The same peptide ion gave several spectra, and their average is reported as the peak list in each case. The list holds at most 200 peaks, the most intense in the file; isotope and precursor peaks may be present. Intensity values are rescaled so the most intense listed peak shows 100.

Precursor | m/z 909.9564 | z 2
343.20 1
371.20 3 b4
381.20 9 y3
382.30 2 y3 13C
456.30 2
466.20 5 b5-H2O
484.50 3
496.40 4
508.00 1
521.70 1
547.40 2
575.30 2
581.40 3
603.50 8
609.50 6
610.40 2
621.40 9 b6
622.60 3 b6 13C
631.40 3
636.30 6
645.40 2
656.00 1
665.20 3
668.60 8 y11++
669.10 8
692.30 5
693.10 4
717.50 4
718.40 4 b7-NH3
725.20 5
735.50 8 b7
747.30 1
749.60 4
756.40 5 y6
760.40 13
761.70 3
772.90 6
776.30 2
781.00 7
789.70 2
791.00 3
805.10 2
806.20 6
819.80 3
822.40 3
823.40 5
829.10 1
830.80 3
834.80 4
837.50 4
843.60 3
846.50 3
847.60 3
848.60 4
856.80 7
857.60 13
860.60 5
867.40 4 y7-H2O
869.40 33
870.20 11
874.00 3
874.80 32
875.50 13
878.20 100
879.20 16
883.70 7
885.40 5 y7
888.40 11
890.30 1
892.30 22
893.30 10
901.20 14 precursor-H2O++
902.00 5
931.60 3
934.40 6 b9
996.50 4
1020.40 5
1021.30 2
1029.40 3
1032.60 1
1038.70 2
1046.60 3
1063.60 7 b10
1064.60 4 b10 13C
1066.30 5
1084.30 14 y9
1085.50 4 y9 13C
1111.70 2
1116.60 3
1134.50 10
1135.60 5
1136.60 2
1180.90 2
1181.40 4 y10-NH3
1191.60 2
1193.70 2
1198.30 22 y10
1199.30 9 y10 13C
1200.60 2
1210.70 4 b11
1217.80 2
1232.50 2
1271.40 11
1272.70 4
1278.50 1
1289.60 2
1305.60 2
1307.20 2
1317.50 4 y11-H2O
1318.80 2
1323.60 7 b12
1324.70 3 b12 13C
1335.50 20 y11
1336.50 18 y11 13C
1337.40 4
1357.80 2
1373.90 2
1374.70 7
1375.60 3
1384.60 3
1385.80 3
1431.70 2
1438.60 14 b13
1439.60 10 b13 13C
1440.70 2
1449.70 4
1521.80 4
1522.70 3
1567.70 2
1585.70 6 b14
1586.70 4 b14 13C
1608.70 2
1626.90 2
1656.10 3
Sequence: GTVLLHNAQEM(ox)LDFSK [high, 99%]
Mods: oxidation on M11 | Molecular formula: C79H127N21O26S | Share of listed intensity explained: 29% | Bond coverage: 10 of 15 | Protein: Probable T-complex protein 1 subunit theta (cct8, P78921) | Taxon: Schizosaccharomyces pombe

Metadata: Source organism: Schizosaccharomyces pombe. How were the ions fragmented? By CID. Fragments were measured at unit resolution, so match them within 0.5 m/z.